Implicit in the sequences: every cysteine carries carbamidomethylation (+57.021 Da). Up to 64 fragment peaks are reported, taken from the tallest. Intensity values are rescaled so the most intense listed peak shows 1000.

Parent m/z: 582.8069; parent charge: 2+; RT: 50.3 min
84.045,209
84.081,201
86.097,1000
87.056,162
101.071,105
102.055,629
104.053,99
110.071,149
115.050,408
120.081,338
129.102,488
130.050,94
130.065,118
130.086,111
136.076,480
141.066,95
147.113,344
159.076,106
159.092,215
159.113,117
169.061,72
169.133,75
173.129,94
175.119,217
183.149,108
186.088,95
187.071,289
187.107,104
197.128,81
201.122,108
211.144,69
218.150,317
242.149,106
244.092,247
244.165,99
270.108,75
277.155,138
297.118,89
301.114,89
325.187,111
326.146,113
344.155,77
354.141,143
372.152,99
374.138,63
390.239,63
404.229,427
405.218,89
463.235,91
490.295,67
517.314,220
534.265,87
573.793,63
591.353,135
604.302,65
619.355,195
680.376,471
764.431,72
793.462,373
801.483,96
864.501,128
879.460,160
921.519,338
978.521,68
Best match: GGEGAIYLWAK (confident)
Modified residues: none | Monoisotopic mass: 1163.5975 Da | Error: +1.5 ppm | Intensity explained: 69% | Order taken from the database: none
Interpreted peaks: 84.045 [imm(E-H2O)], 84.081 [imm(K-NH3)], 86.097 [imm(L/I)], 87.056 [a2], 102.055 [imm(E)], 115.050 [b2], 129.102 [y1-H2O], 130.086 [y1-NH3], 136.076 [imm(Y)], 147.113 [y1], 159.076 [int GE-CO], 159.092 [imm(W)], 169.061 [int GE-H2O], 187.071 [int GE], 201.122 [y2-NH3], 218.150 [y2], 242.149 [int GAI], 244.092 [b3], 277.155 [int IY], 301.114 [b4], 344.155 [a5], 354.141 [b5-H2O], 372.152 [b5], 390.239 [int IYL], 404.229 [y3], 463.235 [int YLW], 517.314 [y4], 680.376 [y5], 793.462 [y6], 864.501 [y7], 921.519 [y8]

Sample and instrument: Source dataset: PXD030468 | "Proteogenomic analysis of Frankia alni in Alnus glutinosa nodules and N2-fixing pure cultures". Recorded for this sample: organism: Frankia alni; strain: ACN14a. The digestion used trypsin. Spectra were acquired on Q Exactive HF.